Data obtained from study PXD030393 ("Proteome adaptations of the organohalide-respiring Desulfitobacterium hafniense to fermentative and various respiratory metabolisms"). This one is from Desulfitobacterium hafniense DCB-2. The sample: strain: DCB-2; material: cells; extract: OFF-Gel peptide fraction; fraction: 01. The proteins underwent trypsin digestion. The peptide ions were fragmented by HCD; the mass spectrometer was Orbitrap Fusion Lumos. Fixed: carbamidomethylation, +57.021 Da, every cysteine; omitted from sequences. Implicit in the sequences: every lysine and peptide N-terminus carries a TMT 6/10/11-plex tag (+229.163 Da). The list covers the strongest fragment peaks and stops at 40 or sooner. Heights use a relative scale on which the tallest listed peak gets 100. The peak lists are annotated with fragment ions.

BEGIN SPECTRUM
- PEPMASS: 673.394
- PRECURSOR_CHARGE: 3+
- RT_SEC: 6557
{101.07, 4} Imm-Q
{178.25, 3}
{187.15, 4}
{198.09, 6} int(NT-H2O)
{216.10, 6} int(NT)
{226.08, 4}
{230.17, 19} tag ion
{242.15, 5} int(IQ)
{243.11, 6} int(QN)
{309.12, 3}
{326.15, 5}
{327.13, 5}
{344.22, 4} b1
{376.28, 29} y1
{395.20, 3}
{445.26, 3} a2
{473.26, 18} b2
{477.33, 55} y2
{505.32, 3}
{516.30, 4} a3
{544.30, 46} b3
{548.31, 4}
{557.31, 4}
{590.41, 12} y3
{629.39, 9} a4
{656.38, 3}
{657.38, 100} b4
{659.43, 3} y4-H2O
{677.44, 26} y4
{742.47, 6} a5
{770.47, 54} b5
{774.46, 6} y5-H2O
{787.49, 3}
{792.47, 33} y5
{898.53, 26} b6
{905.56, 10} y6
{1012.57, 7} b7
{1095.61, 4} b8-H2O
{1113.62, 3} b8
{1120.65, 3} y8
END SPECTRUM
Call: NEALIQNTLDSLTK (99%)
Formula: C82[13C]8H154N20[15N]2O29; Monoisotopic mass: 2017.1461 Da; Explained intensity: 92%; Cleavages seen: 13 of 13; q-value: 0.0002; Precursor neutral mass: 2017.160 Da; Stretches of unproven order: none